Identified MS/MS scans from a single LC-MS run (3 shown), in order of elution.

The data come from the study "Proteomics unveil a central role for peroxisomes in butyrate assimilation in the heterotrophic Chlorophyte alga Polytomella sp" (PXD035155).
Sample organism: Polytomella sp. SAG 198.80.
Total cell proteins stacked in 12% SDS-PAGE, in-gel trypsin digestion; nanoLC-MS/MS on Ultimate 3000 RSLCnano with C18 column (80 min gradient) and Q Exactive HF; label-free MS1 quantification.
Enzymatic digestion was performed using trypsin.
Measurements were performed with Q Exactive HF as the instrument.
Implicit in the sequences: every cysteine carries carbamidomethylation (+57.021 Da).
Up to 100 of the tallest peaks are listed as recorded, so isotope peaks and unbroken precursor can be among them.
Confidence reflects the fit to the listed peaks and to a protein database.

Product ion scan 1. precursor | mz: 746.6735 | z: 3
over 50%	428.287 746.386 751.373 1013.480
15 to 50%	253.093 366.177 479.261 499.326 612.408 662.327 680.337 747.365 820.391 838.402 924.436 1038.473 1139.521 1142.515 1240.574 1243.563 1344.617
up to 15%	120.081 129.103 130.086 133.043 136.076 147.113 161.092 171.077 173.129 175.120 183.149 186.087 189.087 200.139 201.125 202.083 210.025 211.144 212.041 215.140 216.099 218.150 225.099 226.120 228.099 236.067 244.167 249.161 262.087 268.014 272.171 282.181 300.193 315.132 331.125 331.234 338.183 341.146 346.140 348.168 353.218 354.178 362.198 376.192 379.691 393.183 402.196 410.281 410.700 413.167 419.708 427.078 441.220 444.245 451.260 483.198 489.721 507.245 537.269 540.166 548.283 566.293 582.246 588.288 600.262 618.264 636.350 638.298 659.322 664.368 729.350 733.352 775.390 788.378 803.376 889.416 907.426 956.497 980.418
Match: TSGSADVYLTTEPQEAFHER
Confidence: 99%
Interpreted peaks:
mz,ion
175.120,y(1)
441.220,y(3)
588.288,y(4)
659.322,y(5)
788.378,y(6)
1013.480,y(8)
507.245,y(8)^2
1142.515,y(9)
1243.563,y(10)
1344.617,y(11)
729.350,y(12)^2
189.087,b(2)
618.264,b(7)
171.077,b(2)-H2O
228.099,b(3)-H2O
315.132,b(4)-H2O
600.262,b(7)-H2O
161.092,a(2)
216.099,internal GSA
331.125,internal GSAD
120.081,imm F
136.076,imm Y

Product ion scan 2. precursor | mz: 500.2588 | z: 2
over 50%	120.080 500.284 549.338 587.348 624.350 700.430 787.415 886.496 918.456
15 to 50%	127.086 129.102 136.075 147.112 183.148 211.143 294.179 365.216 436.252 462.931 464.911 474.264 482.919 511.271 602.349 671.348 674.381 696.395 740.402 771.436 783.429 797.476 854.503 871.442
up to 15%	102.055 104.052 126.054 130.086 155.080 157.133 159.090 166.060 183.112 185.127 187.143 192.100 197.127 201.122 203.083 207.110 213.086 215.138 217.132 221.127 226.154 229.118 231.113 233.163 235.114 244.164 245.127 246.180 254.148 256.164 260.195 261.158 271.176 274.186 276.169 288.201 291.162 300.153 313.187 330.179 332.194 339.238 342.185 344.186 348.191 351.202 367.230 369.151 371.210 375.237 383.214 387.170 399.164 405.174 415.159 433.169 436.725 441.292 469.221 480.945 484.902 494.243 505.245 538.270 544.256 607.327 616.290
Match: ESSFLAAFK
Confidence: 99%
Interpreted peaks:
mz,ion
147.112,y(1)
294.179,y(2)
365.216,y(3)
436.252,y(4)
549.338,y(5)
783.429,y(7)
129.102,y(1)-H2O
130.086,y(1)-NH3
276.169,y(2)-H2O
348.191,y(3)-NH3
383.214,y(7)-H2O^2
433.169,b(4)-H2O
102.055,a(1)
256.164,internal LAA
332.194,internal FLA
120.080,imm F

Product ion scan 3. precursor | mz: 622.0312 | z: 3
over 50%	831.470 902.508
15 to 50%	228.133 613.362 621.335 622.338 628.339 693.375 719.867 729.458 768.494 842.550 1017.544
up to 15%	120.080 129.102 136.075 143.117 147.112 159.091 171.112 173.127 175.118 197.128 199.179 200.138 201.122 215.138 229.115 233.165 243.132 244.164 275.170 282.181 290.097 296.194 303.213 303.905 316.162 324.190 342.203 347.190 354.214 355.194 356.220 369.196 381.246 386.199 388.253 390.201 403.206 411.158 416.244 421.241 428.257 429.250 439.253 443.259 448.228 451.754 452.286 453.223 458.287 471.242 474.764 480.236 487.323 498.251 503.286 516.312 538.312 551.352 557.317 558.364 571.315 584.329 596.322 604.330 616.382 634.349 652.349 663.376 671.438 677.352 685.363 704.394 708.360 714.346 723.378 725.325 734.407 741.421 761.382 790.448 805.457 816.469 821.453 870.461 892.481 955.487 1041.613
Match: ELLTVGGAQNLPLAVAVAK
Confidence: 99%
Interpreted peaks:
mz,ion
147.112,y(1)
388.253,y(4)
487.323,y(5)
244.164,y(5)^2
558.364,y(6)
671.438,y(7)
768.494,y(8)
243.132,b(2)
356.220,b(3)
613.362,b(6)
741.421,b(8)
129.102,y(1)-H2O
200.138,y(2)-H2O
201.122,y(2)-NH3
439.253,b(4)-H2O
538.312,b(5)-H2O
215.138,a(2)